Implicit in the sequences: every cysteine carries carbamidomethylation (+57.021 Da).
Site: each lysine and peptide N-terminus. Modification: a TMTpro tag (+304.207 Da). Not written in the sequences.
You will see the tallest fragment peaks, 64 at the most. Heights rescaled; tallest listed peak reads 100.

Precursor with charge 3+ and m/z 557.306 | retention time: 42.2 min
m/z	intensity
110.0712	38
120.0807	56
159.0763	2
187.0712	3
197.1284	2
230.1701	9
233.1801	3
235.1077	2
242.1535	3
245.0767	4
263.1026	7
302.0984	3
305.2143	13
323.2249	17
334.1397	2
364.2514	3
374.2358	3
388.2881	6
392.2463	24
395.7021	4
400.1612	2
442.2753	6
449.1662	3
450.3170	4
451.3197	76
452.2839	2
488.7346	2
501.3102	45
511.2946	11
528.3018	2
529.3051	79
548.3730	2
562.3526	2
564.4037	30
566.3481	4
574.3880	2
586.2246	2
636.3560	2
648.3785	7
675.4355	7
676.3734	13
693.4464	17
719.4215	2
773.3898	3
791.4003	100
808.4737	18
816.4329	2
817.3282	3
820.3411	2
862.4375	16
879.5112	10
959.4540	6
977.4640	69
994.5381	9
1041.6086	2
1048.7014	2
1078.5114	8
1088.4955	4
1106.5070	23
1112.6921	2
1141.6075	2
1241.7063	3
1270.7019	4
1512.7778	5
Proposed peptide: SHFDADEIK (near certain, 99%)
Modified residues: only the fixed ones | Chemical formula: C62[13C]14H118N14[15N]4O23 | Monoisotopic mass: 1668.8968 Da | Bond coverage: 8 of 8 | Observed mass: 1668.896 Da | Specificity: one end was not made by the enzyme
Identified fragments: imm. H 110.07 | imm. F 120.08 | int DA-CO 159.08 | int DA 187.07 | int FD-CO 235.11 | int DE 245.08 | int FD 263.10 | int DAD 302.10 | cleaved tag 305.21 | int FDA 334.14 | a1 364.25 | b1 392.25 | int HFD 400.16 | int FDAD 449.17 | y1 451.32 | a2 501.31 | b2-H2O 511.29 | b2 529.31 | y2 564.40 | a3 648.38 | y3-H2O 675.44 | b3 676.37 | y3 693.45 | b4-H2O 773.39 | b4 791.40 | y4 808.47 | b5 862.44 | y5 879.51 | b6-H2O 959.45 | b6 977.46 | y6 994.54 | a7 1078.51 | b7-H2O 1088.50 | b7 1106.51 | y7 1141.61

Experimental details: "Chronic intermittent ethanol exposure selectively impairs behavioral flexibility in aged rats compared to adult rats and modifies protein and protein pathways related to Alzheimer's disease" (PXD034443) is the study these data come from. The sample comes from Rattus norvegicus. Experimental condition: material: hippocampus; time: young adult (8 weeks old at start); tmt mix: ethanol gavage and water gavage rats; fraction: 18. Proteolytic enzyme: trypsin. Tandem mass spectra were obtained on Q Exactive HF.